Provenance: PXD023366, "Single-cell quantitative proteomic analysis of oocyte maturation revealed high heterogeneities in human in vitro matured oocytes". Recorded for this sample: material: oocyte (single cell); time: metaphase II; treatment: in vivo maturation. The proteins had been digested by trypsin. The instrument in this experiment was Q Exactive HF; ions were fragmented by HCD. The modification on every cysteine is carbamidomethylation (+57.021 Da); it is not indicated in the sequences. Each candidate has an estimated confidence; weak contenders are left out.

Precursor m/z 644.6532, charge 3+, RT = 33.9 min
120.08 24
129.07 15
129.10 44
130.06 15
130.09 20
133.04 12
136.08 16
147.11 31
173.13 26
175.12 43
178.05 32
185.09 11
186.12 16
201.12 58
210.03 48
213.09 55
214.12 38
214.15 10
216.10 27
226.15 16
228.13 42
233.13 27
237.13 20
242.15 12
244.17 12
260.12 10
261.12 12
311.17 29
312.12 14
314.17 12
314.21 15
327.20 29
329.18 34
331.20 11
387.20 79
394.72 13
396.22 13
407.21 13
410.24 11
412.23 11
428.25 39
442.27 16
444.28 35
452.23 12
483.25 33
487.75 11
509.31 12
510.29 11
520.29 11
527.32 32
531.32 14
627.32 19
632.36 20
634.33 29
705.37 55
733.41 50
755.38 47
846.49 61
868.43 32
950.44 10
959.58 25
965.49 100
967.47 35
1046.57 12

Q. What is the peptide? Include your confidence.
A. KPWSQQPDPYANLMTR
Probability correct: 0.99

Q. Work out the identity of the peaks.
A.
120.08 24 n/a
129.07 15 n/a
129.10 44 n/a
130.06 15 n/a
130.09 20 n/a
133.04 12 n/a
136.08 16 Y immonium
147.11 31 n/a
173.13 26 n/a
175.12 43 y1
178.05 32 n/a
185.09 11 n/a
186.12 16 n/a
201.12 58 n/a
210.03 48 n/a
213.09 55 n/a
214.12 38 n/a
214.15 10 n/a
216.10 27 n/a
226.15 16 b2
228.13 42 n/a
233.13 27 n/a
237.13 20 n/a
242.15 12 n/a
244.17 12 n/a
260.12 10 n/a
261.12 12 n/a
311.17 29 n/a
312.12 14 n/a
314.17 12 b5²⁺
314.21 15 n/a
327.20 29 n/a
329.18 34 n/a
331.20 11 n/a
387.20 79 n/a
394.72 13 n/a
396.22 13 n/a
407.21 13 y3
410.24 11 n/a
412.23 11 b3
428.25 39 n/a
442.27 16 n/a
444.28 35 n/a
452.23 12 n/a
483.25 33 y8²⁺
487.75 11 n/a
509.31 12 n/a
510.29 11 n/a
520.29 11 y4
527.32 32 n/a
531.32 14 n/a
627.32 19 b5
632.36 20 n/a
634.33 29 y5
705.37 55 y6
733.41 50 n/a
755.38 47 b6
846.49 61 n/a
868.43 32 y7
950.44 10 b8-NH3
959.58 25 n/a
965.49 100 y8
967.47 35 b8
1046.57 12 n/a

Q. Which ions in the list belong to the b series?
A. b2, b3, b5, b6 and b8.

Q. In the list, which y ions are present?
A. y1, y3, y4, y5, y6, y7 and y8.

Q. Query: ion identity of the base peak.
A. At m/z 965.49 the ion is y8, which denotes the last 8 residues (PYANLMTR), charge 1+.